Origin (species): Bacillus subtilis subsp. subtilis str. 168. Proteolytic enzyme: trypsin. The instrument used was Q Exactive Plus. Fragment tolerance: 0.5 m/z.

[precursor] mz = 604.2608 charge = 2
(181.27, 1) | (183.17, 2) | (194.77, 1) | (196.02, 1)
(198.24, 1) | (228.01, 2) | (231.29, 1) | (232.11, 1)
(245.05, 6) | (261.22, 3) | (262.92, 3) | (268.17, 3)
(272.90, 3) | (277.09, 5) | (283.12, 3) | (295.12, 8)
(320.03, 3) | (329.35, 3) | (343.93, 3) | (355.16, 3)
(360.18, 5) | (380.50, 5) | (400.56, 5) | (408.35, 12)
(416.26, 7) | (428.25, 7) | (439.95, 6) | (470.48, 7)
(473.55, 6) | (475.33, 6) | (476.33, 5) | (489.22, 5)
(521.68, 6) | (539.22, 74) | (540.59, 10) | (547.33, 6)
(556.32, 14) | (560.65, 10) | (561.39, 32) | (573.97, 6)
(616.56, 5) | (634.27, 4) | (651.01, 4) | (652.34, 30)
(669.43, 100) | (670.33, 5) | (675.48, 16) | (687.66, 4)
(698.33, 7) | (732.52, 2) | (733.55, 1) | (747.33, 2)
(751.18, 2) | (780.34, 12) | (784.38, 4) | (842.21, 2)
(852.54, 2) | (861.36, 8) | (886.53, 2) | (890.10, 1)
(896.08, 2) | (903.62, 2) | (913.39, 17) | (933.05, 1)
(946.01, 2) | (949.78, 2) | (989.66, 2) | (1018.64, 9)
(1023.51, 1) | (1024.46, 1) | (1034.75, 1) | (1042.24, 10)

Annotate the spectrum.
y2 +EM[Oxidation] = 295.12, y4 +DE = 539.22, y5 +I = 652.34, y6 +Q = 780.34, b4 = 428.25, b5 +Q = 556.32, b6 +I = 669.43, b7 +D = 784.38, b8 +E = 913.39, y2-H2O = 277.09, y5-H2O = 634.27, y7-H2O = 861.36, b6+i = 670.33

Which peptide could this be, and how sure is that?
AQEVQIDEEM[Oxidation] (confidence 99%)

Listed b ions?
b4, b5, b6, b7 and b8.